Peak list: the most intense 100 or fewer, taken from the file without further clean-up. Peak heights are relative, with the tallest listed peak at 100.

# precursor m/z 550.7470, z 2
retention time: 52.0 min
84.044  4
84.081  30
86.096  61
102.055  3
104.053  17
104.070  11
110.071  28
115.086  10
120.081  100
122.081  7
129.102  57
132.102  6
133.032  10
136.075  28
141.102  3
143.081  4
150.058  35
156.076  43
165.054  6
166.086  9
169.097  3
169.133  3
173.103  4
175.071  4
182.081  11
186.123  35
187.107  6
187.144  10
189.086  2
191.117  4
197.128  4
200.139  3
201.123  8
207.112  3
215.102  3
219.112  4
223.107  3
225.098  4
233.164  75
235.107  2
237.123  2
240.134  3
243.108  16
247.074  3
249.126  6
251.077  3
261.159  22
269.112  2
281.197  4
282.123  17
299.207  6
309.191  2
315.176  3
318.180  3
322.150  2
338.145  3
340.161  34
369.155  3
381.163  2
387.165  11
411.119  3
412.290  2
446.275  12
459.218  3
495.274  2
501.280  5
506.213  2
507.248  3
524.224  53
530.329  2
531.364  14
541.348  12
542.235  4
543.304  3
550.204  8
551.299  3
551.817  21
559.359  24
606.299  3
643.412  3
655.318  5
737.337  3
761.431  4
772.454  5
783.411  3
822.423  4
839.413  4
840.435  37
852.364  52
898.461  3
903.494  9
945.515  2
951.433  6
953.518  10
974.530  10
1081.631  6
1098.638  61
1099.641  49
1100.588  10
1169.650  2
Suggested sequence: NARTYMDVM (confidence 90%)
Theoretical neutral mass: 1099.4791 Da; Error: +0.4 ppm; Matched intensity: 12%; Bonds covered: 4 of 8; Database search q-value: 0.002; Organism: Homo sapiens; Measured neutral mass: 1099.479 Da; Order not shown by the fragments: N1-Y5
Peak annotations: 150.058 y1 | 249.126 y2 | 606.299 b5 | 737.337 b6 | 852.364 b7 | 951.433 b8 | 542.235 precursor-NH3^2+ | 104.053 Imm-M | 136.075 Imm-Y

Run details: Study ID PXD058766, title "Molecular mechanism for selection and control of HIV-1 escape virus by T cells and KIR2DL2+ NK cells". Species in the dataset: Homo sapiens and Human immunodeficiency virus 1. Sample details: strain: CD4.221-C*12:02; material: B lymphoblastoid cells; treatment: HIV-1 NL4-3 infection; genotype: virus wild type; time: 3 days post infection; extract: HLA class I peptides (W6/32 immunoprecipitation); fraction: odd fraction pool. Protease digestion: not performed. Instrument = Q Exactive HF.